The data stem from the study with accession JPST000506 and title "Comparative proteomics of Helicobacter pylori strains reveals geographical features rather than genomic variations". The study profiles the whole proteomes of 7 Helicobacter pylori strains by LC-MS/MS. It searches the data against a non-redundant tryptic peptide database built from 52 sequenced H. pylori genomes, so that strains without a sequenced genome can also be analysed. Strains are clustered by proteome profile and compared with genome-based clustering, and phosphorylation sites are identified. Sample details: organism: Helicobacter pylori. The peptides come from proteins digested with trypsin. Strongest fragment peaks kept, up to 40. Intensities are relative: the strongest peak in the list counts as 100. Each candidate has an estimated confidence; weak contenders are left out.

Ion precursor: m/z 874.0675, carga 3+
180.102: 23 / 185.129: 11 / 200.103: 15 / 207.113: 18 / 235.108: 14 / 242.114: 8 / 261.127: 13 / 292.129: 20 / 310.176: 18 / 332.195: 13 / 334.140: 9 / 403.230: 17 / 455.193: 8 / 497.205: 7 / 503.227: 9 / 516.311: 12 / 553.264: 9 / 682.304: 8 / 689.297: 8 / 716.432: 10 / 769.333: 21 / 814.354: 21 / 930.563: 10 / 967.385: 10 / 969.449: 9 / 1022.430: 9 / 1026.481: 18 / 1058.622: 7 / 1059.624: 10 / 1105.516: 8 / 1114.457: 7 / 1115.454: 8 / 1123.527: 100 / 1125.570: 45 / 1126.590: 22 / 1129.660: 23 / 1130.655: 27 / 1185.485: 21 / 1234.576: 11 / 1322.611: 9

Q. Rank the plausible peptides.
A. AYYQYYDFAIAQPGSLSEQDYK
Est. probability: 99%

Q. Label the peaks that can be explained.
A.
m/z 310.176: y2 +YK
m/z 553.264: y4 +QD
m/z 682.304: y5 +E
m/z 769.333: y6 +S
m/z 969.449: y8 +SL
m/z 1026.481: y9 +G
m/z 1123.527: y10 +P
m/z 1322.611: y12 +AQ
m/z 235.108: b2 +AY
m/z 689.297: b5 +YQY
m/z 967.385: b7 +YD
m/z 1114.457: b8 +F
m/z 1185.485: b9 +A
m/z 1105.516: y10-H2O
m/z 1234.576: y11-NH3
m/z 207.113: a2
m/z 185.129: internal-AI
m/z 200.103: internal-AQ
m/z 242.114: internal-PGS
m/z 292.129: internal-YQ
m/z 332.195: internal-FAI
m/z 334.140: internal-DFA
m/z 455.193: internal-YYQ
m/z 497.205: internal-YDFA
m/z 1115.454: b8 iso1